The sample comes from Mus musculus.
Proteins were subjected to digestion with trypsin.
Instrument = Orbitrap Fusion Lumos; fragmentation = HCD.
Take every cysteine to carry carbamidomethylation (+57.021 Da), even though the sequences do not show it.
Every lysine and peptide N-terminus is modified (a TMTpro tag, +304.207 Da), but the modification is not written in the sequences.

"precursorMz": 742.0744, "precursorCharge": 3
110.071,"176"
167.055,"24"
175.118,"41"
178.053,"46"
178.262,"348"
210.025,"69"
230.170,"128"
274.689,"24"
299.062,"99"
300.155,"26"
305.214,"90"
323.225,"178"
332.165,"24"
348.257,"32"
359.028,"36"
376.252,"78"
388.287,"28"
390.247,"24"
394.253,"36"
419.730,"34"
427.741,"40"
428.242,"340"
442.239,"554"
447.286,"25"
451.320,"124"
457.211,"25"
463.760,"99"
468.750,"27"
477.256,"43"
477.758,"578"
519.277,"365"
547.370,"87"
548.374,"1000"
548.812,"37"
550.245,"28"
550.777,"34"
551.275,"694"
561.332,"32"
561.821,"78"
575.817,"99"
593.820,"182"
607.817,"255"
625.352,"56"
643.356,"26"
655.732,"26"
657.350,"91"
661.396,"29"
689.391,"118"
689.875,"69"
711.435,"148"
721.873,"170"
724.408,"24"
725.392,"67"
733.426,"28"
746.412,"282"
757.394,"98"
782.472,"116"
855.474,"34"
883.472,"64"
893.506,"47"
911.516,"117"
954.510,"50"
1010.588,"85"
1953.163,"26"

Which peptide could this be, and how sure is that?
AAGGQGHAM[Oxidation]IVEAYPK
Confidence: almost certain

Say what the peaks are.
imm(H): 110.07
y2++: 274.69
internal VEA: 300.16
tag ion: 305.21
internal AM[Oxidation]I: 332.17
a1: 348.26
b1: 376.25
b7++: 442.24
b2: 447.29
y1: 451.32
b8-H2O++: 468.75
b8++: 477.76
y2: 548.37
b9++: 551.28
b4: 561.33
b10++: 607.82
b11++: 657.35
a5: 661.40
b5: 689.39
y3: 711.44
b12++: 721.87
b6: 746.41
b13++: 757.39
y4: 782.47
a7: 855.47
b7: 883.47
y5-H2O: 893.51
y5: 911.52
b8: 954.51
y6: 1010.59

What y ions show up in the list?
y1, y2, y3, y4, y5 and y6.

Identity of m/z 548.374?
m/z 548.374 is identified as y2, representing the last 2 residues (PK), charge 1+.

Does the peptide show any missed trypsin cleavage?
There are none.